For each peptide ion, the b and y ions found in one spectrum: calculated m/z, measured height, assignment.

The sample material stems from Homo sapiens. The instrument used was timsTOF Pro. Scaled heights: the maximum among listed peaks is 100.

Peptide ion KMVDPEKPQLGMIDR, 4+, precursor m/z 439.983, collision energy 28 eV
290.146 49 y2
359.211 21 b3
403.230 42 y3
463.244 29 b8^2
465.247 51 y8^2
474.238 100 b4
534.270 30 y4
571.291 23 b5
591.292 40 y5
677.846 15 b12^2
700.333 29 b6
704.376 20 y6
749.390 3 y13^2
828.428 25 b7
832.435 10 y7
929.487 9 y8
1057.582 29 y9

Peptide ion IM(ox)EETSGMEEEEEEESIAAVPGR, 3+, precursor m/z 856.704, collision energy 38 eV
329.193 99 y3
390.169 50 b3
428.262 44 y4
499.299 98 y5
519.212 45 b4
570.336 100 y6
620.260 43 b5
683.420 39 y7
707.292 51 b6
708.336 73 y13^2
770.452 48 y8
895.354 58 b8
899.495 50 y9
1024.396 40 b9
1028.537 43 y10
1153.439 35 b10
1282.481 30 b11

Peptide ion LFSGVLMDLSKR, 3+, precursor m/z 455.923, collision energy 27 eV
303.214 62 y2
390.246 30 y3
481.279 57 y8^2
503.330 100 y4
504.282 20 b5
553.305 54 y10^2
618.357 35 y5
749.397 45 y6
862.482 45 y7

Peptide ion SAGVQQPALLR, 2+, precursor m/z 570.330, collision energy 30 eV
288.203 11 y2
315.166 23 b4
401.287 20 y3
443.225 18 b5
472.324 20 y4
569.377 100 y5
571.283 13 b6
697.436 19 y6
739.373 18 b8
825.494 47 y7
924.562 2 y8
981.584 9 y9

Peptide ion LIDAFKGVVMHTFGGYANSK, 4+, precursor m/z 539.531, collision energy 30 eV
342.202 41 b3
348.188 41 y3
413.239 31 b4
419.225 43 y4
582.288 45 y5
639.310 30 y6
656.311 55 y12^2
696.331 84 y7
798.404 100 y15^2
843.400 6 y8
844.493 34 b8
871.938 46 y16^2
943.561 78 b9
944.447 28 y9
964.970 77 y18^2

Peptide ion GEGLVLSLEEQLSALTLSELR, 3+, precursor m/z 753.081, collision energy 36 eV
244.093 87 b3
288.203 51 y2
357.177 38 b4
417.246 32 y3
456.245 100 b5
504.278 60 y4
569.329 41 b6
617.362 80 y5
718.409 67 y6
831.493 40 y7
902.531 30 y8
989.563 61 y9
1102.647 16 y10
1155.589 44 b11

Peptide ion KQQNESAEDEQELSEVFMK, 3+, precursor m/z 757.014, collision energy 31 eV
257.161 7 b2
278.153 14 y2
358.172 12 b6^2
370.686 6 y6^2
385.219 6 b3
393.691 5 b7^2
425.222 27 y3
427.228 15 y7^2
458.212 8 b8^2
491.749 5 y8^2
499.262 8 b4
515.725 15 b9^2
524.290 30 y4
555.779 9 y9^2
580.247 26 b10^2
620.300 9 y10^2
628.305 31 b5
644.276 20 b11^2
653.333 24 y5
677.813 5 y11^2
708.797 53 b12^2
715.337 22 b6
740.365 100 y6
742.335 5 y12^2
765.339 18 b13^2
777.853 4 y13^2
786.374 36 b7
808.855 5 b14^2
821.369 6 y14^2
853.449 70 y7
873.377 5 b15^2
885.891 3 y15^2
915.417 28 b8
922.911 8 b16^2
942.912 5 y16^2
982.491 37 y8
996.445 6 b17^2
1006.941 5 y17^2
1030.444 15 b9
1061.965 7 b18^2
1070.971 4 y18^2
1110.550 13 y9
1159.486 9 b10
1239.593 2 y10
1287.545 2 b11
1354.620 3 y11
1416.587 2 b12
1483.662 2 y12
1554.699 2 y13

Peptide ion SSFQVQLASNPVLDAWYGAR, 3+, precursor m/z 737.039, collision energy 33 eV
322.140 73 b3
450.198 50 b4
466.241 100 y4
549.267 44 b5
574.298 85 y10^2
631.320 70 y11^2
652.320 35 y5
677.325 44 b6
723.357 83 y6
790.409 56 b7
838.384 74 y7
861.446 51 b8
948.479 32 b9
951.468 52 y8
1050.537 48 y9
1062.521 75 b10
1147.589 48 y10

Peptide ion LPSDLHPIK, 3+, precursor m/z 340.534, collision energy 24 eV
211.144 31 b2
260.197 36 y2
298.176 58 b3
304.200 48 y5^2
357.250 71 y3
405.229 54 y7^2
413.203 33 b4
453.756 39 y8^2
494.309 45 y4
607.393 31 y5
722.420 44 y6
809.452 100 y7

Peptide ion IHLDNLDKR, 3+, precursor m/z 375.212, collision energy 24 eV
303.214 100 y2
418.241 64 y3
531.325 92 y4
593.304 70 b5
760.395 93 y6
821.415 77 b7

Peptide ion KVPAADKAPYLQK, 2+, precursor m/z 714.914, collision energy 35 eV
275.171 61 y2
582.325 34 b6
648.372 100 y5
719.409 37 y6
847.504 7 y7
962.531 39 y8
1104.605 30 y10
1154.657 54 b11
1201.658 23 y11